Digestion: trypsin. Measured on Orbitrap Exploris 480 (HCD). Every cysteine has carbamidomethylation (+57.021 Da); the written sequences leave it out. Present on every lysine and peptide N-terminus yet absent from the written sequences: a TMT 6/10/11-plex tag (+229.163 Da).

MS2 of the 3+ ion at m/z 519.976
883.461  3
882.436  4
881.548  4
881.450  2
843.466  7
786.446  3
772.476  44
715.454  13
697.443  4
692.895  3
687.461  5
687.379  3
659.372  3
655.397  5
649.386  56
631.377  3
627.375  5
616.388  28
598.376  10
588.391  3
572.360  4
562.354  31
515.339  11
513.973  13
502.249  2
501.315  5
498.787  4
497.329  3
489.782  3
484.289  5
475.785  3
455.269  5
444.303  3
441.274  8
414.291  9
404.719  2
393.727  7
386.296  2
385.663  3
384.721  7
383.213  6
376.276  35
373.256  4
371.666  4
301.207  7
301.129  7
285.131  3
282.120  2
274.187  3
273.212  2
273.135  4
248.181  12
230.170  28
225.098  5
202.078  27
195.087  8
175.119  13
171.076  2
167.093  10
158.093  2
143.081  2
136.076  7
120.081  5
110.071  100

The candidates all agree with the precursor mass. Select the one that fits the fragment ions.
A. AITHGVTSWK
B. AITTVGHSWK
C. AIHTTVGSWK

B, namely AITTVGHSWK. Matched ions (b and y): 8 for A, 14 for B and 7 for C.

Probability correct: 99%
Marked peaks: {"110.071": "imm H", "167.093": "internal GH-CO", "195.087": "internal GH", "225.098": "internal HS", "230.170": "tag ion", "273.212": "a(1)+", "282.120": "internal GHS", "301.207": "b(1)+", "376.276": "y(1)+", "384.721": "y(4)-H2O++", "386.296": "a(2)+", "393.727": "y(4)++", "414.291": "b(2)+", "455.269": "b(7)++", "489.782": "b(8)-H2O++", "497.329": "b(3)-H2O+", "498.787": "b(8)++", "513.973": "parent-H2O+++", "515.339": "b(3)+", "562.354": "y(2)+", "588.391": "a(4)+", "598.376": "b(4)-H2O+", "616.388": "b(4)+", "631.377": "y(3)-H2O+", "649.386": "y(3)+", "687.461": "a(5)+", "697.443": "b(5)-H2O+", "715.454": "b(5)+", "772.476": "b(6)+", "786.446": "y(4)+", "843.466": "y(5)+"}